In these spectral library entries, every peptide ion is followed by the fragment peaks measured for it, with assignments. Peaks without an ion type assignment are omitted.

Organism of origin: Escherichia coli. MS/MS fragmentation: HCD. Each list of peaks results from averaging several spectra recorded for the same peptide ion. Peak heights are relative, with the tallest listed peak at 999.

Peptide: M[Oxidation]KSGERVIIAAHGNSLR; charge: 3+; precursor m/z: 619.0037
157.134 = 52 int. IA-CO, 158.092 = 22 y1-NH3, 175.119 = 211 y1, 185.128 = 103 int. IA, 185.165 = 934 int. VI-CO, 199.180 = 43 int. II-CO, 209.103 = 33 int. AH, 213.159 = 956 int. VI
227.175 = 34 int. II, 280.139 = 30 int. AAH, 298.213 = 57 int. IIA, 326.243 = 279 int. VII, 327.243 = 62 int. VII+i, 342.182 = 388 y6²⁺, 375.236 = 29 y3, 377.701 = 258 y7²⁺
393.225 = 26 int. IAAH, 397.281 = 155 int. VIIA, 413.219 = 478 y8²⁺, 460.759 = 29 y9-H2O²⁺, 461.251 = 24 y9-NH3²⁺, 469.761 = 999 y9²⁺, 489.277 = 56 y4, 526.304 = 227 y10²⁺
546.299 = 518 y5, 566.832 = 31 y11-H2O²⁺, 567.324 = 46 y11-NH3²⁺, 575.839 = 858 y11²⁺, 666.333 = 29 y6-NH3, 683.357 = 735 y6, 754.394 = 625 y7, 808.408 = 34 y8-NH3
825.432 = 934 y8, 921.485 = 41 y9-NH3, 938.516 = 880 y9
ID confidence: very high

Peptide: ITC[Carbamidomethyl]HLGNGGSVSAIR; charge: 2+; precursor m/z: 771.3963
110.072 = 194 H immonium, 133.043 = 90 C(cam) immonium, 158.093 = 23 y1-NH3, 175.119 = 264 y1, 187.144 = 39 a2, 197.129 = 24 b2-H2O, 215.139 = 33 b2, 223.155 = 57 int. HL-CO
240.134 = 39 int. VSA-H2O, 251.150 = 91 int. HL, 258.145 = 115 int. VSA, 270.102 = 64 int. C[Carbamidomethyl]H-CO, 271.177 = 24 y2-NH3, 288.203 = 25 y2, 298.097 = 153 int. C[Carbamidomethyl]H, 357.159 = 99 b3-H2O
359.240 = 27 y3, 375.170 = 31 b3, 399.144 = 75 int. TC[Carbamidomethyl]H, 411.180 = 70 int. C[Carbamidomethyl]HL, 446.272 = 51 y4, 484.234 = 207 a4, 512.228 = 233 b4, 575.311 = 24 y12-H2O²⁺
575.803 = 27 y12-NH3²⁺, 584.315 = 239 y12²⁺, 597.318 = 109 a5, 625.312 = 133 b5, 632.373 = 23 y6, 655.325 = 27 y13-H2O²⁺, 655.818 = 60 y13-NH3²⁺, 664.330 = 162 y13²⁺
682.334 = 31 b6, 689.394 = 55 y7, 706.341 = 55 y14-NH3²⁺, 714.854 = 118 y14²⁺, 746.415 = 171 y8, 762.390 = 70 parent-H2O²⁺, 762.882 = 101 parent-NH3²⁺, 796.378 = 29 b7
860.458 = 133 y9, 899.469 = 28 y10-H2O, 900.455 = 66 y10-NH3, 917.479 = 999 y10, 1013.543 = 37 y11-NH3, 1030.564 = 496 y11, 1096.526 = 25 b11, 1167.622 = 142 y12
1327.652 = 50 y13
ID confidence: very high

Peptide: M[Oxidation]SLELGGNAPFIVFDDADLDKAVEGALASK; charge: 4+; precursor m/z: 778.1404
229.093 = 82 int. GGN, 234.145 = 251 y2, 305.182 = 221 y3, 358.213 = 304 int. PFI, 378.130 = 67 int. FDD, 413.204 = 170 b4-CH4SO, 417.126 = 59 int. DDAD, 418.267 = 113 y4
457.283 = 94 int. PFIV, 546.326 = 190 y6, 675.369 = 218 y7, 694.373 = 167 y14²⁺, 741.051 = 90 y21³⁺, 741.389 = 356 y29⁴⁺, 751.889 = 180 y15²⁺, 774.438 = 169 y8
809.403 = 351 y16²⁺, 845.472 = 294 y9, 873.933 = 59 y17-H2O²⁺, 882.938 = 999 y17²⁺, 932.472 = 854 y18²⁺, 973.574 = 178 y10, 989.014 = 387 y19²⁺, 1062.550 = 207 y20²⁺
1088.597 = 187 y11, 1111.074 = 306 y21²⁺, 1201.687 = 119 y12, 1316.708 = 97 y13, 1387.745 = 72 y14, 1502.767 = 66 y15, 1617.804 = 92 y16, 1764.870 = 89 y17
ID confidence: very high